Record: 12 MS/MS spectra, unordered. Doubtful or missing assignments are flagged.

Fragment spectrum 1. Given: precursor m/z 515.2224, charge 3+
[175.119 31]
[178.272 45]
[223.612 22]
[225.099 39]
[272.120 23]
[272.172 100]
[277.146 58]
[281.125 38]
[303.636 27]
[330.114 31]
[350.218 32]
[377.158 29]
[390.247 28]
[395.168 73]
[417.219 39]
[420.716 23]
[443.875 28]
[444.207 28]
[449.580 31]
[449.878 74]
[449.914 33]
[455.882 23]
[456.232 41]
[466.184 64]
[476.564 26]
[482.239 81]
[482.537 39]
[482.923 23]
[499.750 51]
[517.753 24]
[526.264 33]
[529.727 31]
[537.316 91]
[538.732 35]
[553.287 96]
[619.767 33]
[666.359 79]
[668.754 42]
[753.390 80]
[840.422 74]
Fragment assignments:
mz,ion
390.247,y3+
537.316,y4+
666.359,y5+
753.390,y6+
840.422,y7+
420.716,y7++
526.264,y9++
225.099,b2+
517.753,y9-NH3++
395.168,b4-H3PO4+
303.636,b6-H3PO4++
Proposed sequence: HSST[Phospho]PNSSEFSRK
Posterior probability: 60%
Could also be: HSS[Phospho]TPNSSEFSRK [35%]

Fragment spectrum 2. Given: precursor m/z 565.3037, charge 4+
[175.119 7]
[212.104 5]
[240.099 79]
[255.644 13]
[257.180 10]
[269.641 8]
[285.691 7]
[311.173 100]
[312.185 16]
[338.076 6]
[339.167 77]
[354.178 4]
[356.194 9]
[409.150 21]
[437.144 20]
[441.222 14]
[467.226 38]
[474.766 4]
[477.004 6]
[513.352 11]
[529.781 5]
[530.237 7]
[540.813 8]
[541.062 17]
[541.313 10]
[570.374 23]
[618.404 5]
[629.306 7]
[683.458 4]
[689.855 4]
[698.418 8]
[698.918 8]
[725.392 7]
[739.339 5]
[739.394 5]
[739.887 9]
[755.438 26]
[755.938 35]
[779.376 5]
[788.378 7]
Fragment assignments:
mz,ion
175.119,y1+
513.352,y4+
257.180,y4++
570.374,y5+
285.691,y5++
683.458,y6+
618.404,y11++
698.418,y12++
755.438,y13++
788.378,b13++
441.222,b4-H3PO4+
269.641,b5-H3PO4++
689.855,b12-H3PO4++
739.394,b13-H3PO4++
779.376,b13-H2O++
540.813,p-H3PO4++++
541.062,p-H3PO4++++ isotope
541.313,p-H3PO4++++ 2nd isotope
698.918,y12++ isotope
739.887,b13-H3PO4++ isotope
755.938,y13++ isotope
Proposed sequence: RSQS[Phospho]PINC[Carbamidomethyl]IRPSVLGPLKR
Posterior probability: 70%
Could also be: RS[Phospho]QSPINC[Carbamidomethyl]IRPSVLGPLKR [25%]

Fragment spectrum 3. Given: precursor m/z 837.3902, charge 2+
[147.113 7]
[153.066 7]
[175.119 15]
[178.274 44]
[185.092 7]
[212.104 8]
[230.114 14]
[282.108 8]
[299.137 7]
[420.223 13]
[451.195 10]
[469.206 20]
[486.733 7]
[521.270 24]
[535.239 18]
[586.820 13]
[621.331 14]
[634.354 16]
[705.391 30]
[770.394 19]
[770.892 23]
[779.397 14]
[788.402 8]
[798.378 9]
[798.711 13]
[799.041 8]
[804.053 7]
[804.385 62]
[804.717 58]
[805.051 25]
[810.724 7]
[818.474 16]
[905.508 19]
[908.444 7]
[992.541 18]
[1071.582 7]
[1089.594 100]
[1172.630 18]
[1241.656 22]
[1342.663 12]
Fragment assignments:
mz,ion
175.119,y1+
420.223,y4+
521.270,y5+
634.354,y6+
705.391,y7+
818.474,y8+
905.508,y9+
992.541,y10+
1089.594,y11+
230.114,b2+
1071.582,y11-H2O+
1172.630,y12-H3PO4+
586.820,y12-H3PO4++
212.104,b2-H2O+
299.137,b3-H2O+
788.402,p-H3PO4++
185.092,internal PS
Proposed sequence: QTSST[Phospho]PSSLALTSASR
Posterior probability: 95%
Could also be: none close
Precursor mass error: -0.6 ppm; Bond coverage: 10 of 15

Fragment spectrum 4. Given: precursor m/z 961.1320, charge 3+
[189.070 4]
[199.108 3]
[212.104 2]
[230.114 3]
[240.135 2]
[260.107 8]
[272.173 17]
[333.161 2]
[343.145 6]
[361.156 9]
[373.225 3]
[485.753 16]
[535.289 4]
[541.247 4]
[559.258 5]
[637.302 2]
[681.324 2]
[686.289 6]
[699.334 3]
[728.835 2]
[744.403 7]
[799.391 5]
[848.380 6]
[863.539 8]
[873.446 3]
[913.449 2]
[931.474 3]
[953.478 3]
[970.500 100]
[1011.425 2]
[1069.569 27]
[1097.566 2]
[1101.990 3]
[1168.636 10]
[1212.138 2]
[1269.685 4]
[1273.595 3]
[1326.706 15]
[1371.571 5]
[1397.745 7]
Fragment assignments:
mz,ion
272.173,y2+
744.403,y6+
873.446,y7+
970.500,y8+
485.753,y8++
1069.569,y9+
535.289,y9++
1168.636,y10+
1269.685,y11+
1326.706,y12+
1397.745,y13+
189.070,b2+
260.107,b3+
361.156,b4+
559.258,b6+
931.474,b9+
1371.571,b13+
686.289,b13++
953.478,y8-NH3+
1212.138,y23-H3PO4++
343.145,b4-H2O+
541.247,b6-H2O+
1273.595,b13-H3PO4+
637.302,b13-H3PO4++
848.380,b17-H2O++
333.161,a4+
199.108,internal TP
212.104,internal GAT-H2O
230.114,internal GAT
373.225,internal PFK
699.334,internal PETNKE
Proposed sequence: MGATPTPFKS[Phospho]TGDIAGTVVPETNKEPR
Posterior probability: 55%
Could also be: MGATPTPFKST[Phospho]GDIAGTVVPETNKEPR [25%]; MGATPT[Phospho]PFKSTGDIAGTVVPETNKEPR [15%]

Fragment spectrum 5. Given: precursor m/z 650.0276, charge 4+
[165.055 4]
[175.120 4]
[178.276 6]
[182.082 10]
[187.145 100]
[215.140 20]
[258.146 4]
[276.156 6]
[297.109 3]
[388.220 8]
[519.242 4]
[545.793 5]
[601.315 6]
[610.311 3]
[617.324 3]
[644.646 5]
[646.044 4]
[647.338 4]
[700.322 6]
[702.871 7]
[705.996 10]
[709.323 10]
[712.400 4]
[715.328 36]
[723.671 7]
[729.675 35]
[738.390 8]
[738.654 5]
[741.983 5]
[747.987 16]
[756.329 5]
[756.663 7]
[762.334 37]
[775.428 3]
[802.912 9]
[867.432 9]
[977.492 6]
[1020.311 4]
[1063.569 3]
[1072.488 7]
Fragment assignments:
mz,ion
276.156,y2+
519.242,y4+
647.338,y5+
775.428,y6+
388.220,y6++
977.492,y8+
545.793,y9++
610.311,y10++
702.871,y12++
738.390,y13++
802.912,y14++
867.432,y15++
215.140,b2+
258.146,y2-H2O+
187.145,a2+
Proposed sequence: TIAS[Phospho]DS[Phospho]EEEAGKELSDKKNEEK
Posterior probability: 95%
Could also be: none close
Precursor mass error: -0.7 ppm; Bond coverage: 12 of 21

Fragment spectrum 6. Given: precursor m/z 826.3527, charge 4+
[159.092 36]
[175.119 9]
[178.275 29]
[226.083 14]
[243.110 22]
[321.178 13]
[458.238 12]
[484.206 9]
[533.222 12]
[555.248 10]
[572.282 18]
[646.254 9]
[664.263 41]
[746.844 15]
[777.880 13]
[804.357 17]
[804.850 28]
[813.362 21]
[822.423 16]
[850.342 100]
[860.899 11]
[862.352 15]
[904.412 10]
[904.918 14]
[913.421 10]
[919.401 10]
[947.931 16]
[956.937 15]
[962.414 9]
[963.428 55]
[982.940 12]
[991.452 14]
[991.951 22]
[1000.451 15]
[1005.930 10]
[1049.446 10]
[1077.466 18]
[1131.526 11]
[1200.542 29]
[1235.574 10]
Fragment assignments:
mz,ion
321.178,y3+
458.238,y4+
572.282,y5+
822.423,y7+
862.352,y15++
962.414,y17++
1005.930,y18++
1049.446,y19++
533.222,b5+
664.263,b6+
850.342,b7+
963.428,b8+
1077.466,b9+
555.248,y5-NH3+
1235.574,y11-H3PO4+
813.362,y15-H3PO4++
913.421,y17-H3PO4++
956.937,y18-H3PO4++
1000.451,y19-H3PO4++
646.254,b6-H2O+
243.110,internal NQ
159.092,imm(W)
Proposed sequence: KSDSDMWINQSSSLDSSTSS[Phospho]QEHLNHSSK
Posterior probability: 40%
Could also be: KSDSDMWINQSSSLDSSTS[Phospho]SQEHLNHSSK [30%]; KSDSDMWINQSSSLDS[Phospho]STSSQEHLNHSSK [10%]; KSDSDMWINQSSSLDSS[Phospho]TSSQEHLNHSSK [10%]

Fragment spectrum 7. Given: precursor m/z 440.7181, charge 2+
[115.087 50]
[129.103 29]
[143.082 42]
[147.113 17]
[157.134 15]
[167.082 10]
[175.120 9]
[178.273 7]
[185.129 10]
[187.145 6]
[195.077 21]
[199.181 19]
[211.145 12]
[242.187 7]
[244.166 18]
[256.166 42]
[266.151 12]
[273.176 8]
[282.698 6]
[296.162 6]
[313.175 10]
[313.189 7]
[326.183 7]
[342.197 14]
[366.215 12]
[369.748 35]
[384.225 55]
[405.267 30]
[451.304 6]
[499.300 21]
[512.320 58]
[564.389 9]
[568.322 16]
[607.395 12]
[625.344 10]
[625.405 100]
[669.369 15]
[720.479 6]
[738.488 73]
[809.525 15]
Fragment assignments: no ion series assigned
Proposed sequence: none found

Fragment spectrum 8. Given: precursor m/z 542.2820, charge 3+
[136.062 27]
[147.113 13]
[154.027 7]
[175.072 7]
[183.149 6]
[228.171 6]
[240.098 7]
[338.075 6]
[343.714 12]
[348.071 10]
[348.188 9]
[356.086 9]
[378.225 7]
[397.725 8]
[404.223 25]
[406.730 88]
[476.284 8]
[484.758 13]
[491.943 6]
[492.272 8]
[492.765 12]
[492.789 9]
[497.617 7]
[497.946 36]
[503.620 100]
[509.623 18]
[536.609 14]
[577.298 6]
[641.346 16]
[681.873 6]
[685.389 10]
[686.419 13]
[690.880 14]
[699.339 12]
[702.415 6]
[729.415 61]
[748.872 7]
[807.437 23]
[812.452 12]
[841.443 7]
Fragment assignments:
mz,ion
147.113,y1+
348.188,y3+
476.284,y4+
686.419,y6+
343.714,y6++
699.339,y12++
748.872,y13++
228.171,b2+
685.389,b6+
378.225,y7-H3PO4++
841.443,b8-H3PO4+
690.880,b13-H3PO4++
509.623,p-H3PO4+++
536.609,p-NH3+++
Proposed sequence: KVKEEASS[Phospho]PLKSNK
Posterior probability: 90%
Could also be: KVKEEAS[Phospho]SPLKSNK [10%]
Precursor mass error: +0.5 ppm; Bond coverage: 7 of 13

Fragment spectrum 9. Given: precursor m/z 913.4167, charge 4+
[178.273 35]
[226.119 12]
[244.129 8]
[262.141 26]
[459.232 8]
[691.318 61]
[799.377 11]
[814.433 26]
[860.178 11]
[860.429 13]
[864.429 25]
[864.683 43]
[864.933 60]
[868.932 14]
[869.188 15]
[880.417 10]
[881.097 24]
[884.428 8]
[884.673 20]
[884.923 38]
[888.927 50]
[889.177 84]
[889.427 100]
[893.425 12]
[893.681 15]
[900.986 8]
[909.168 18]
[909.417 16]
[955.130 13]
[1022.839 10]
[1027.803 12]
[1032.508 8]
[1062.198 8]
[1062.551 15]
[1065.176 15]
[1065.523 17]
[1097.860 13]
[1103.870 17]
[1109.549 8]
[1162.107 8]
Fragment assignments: no ion series assigned
Proposed sequence: unknown

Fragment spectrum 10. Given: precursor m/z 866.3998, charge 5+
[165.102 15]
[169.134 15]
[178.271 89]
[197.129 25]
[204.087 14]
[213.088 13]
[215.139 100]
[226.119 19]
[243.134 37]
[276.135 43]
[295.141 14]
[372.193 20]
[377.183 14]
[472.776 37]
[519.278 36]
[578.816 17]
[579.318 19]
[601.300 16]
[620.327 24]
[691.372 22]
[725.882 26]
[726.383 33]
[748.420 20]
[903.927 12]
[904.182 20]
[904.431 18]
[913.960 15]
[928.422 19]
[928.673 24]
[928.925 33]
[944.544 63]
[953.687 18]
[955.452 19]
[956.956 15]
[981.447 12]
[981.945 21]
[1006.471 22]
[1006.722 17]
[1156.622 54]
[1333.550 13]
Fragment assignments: no ion series assigned
Proposed sequence: no confident match

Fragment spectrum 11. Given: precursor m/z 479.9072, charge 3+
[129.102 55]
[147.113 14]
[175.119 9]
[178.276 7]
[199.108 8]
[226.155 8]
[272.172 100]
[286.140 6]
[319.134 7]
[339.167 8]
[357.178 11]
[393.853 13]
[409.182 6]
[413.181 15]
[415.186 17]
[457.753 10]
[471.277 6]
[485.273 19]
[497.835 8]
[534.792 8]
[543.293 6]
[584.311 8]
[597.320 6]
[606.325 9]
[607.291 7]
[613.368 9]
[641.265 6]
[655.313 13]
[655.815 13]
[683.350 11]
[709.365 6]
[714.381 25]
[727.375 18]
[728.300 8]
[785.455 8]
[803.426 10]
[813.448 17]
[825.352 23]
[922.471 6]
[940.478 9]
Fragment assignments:
mz,ion
175.119,y1+
272.172,y2+
641.265,y5+
728.300,y6+
825.352,y7+
413.181,y7++
655.313,y12++
226.155,b2+
485.273,b5+
613.368,b6+
543.293,y5-H3PO4+
727.375,y7-H3PO4+
606.325,y12-H3PO4++
199.108,b4-NH3++
534.792,b11-H3PO4++
286.140,internal PTS
357.178,internal PTSA
655.815,y12++ isotope
Proposed sequence: KPTSAKPSSTT[Phospho]PR
Posterior probability: 85%
Could also be: KPTSAKPSS[Phospho]TTPR [10%]; KPTSAKPSST[Phospho]TPR [5%]
Precursor mass error: -1.9 ppm; Bond coverage: 8 of 12

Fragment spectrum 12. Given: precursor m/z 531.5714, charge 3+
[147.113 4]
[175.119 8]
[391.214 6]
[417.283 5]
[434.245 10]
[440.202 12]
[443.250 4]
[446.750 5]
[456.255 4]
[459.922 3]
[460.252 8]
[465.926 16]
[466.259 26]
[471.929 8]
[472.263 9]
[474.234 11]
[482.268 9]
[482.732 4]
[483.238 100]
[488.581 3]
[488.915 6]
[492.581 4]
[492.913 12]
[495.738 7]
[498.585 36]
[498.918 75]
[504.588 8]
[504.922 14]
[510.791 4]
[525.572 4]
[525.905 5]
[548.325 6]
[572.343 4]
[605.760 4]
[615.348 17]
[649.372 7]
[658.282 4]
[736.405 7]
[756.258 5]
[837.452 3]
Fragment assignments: no ion series assigned
Proposed sequence: no reliable match

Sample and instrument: The study's record names Saccharomyces cerevisiae and Homo sapiens. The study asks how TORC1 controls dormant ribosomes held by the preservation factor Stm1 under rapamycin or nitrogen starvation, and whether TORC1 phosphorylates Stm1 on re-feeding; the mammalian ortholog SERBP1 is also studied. Data were collected on Orbitrap Fusion Lumos.